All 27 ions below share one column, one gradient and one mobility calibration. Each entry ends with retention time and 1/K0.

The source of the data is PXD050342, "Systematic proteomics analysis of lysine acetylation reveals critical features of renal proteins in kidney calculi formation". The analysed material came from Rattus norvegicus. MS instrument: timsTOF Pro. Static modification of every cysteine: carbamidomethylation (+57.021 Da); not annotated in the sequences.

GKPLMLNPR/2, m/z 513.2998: 18.4 min, 1/K0 0.889
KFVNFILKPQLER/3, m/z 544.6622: 50.8 min, 1/K0 0.859
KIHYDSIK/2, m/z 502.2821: 8.4 min, 1/K0 0.886
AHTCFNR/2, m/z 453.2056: 6.6 min, 1/K0 0.807
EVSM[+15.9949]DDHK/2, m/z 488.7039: 4.1 min, 1/K0 0.819
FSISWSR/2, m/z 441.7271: 49.9 min, 1/K0 0.808
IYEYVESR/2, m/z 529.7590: 22.2 min, 1/K0 0.889
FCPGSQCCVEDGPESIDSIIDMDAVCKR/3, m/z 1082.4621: 72.6 min, 1/K0 1.188
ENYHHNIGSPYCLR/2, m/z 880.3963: 20.8 min, 1/K0 1.109
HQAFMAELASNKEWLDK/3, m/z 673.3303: 52.3 min, 1/K0 0.982
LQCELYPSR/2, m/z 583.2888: 26.2 min, 1/K0 0.918
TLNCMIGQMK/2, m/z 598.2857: 37.1 min, 1/K0 0.942
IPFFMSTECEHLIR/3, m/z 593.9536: 66.6 min, 1/K0 0.876
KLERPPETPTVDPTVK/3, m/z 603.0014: 23.6 min, 1/K0 0.908
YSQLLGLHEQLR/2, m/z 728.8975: 41.7 min, 1/K0 1.081
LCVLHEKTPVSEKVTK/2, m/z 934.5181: 18.3 min, 1/K0 1.180
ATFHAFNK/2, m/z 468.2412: 14.6 min, 1/K0 0.831
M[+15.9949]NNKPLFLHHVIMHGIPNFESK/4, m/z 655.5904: 48.7 min, 1/K0 0.908
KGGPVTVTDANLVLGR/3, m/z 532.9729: 45.3 min, 1/K0 0.784
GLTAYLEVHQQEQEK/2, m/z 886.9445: 37.7 min, 1/K0 1.177
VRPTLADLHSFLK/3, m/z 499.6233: 55.0 min, 1/K0 0.855
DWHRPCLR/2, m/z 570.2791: 16.2 min, 1/K0 0.925
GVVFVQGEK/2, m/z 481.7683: 25.6 min, 1/K0 0.832
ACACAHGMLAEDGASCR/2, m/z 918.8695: 14.9 min, 1/K0 1.153
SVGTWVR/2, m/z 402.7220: 23.5 min, 1/K0 0.775
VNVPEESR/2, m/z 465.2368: 11.3 min, 1/K0 0.824
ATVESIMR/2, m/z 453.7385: 22.5 min, 1/K0 0.818